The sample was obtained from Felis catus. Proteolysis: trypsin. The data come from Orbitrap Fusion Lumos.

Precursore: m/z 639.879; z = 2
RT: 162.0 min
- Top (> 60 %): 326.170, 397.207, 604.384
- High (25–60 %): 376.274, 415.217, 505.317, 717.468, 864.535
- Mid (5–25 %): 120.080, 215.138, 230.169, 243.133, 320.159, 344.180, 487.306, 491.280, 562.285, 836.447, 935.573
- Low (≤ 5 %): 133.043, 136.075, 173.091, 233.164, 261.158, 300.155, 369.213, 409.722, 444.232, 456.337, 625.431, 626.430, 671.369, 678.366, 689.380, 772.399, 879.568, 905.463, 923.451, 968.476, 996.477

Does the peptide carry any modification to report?
Modified: yes (a TMT 6/10/11-plex tag on K9).

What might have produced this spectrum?
ITPYSLDIK[+229.1629]
Match confidence: fairly high

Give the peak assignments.
  136.075 imm Y
  215.138 b2
  230.169 whole tag
  376.274 y1
  562.285 b5
  604.384 y3
  717.468 y4

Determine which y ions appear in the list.
y1, y3 and y4.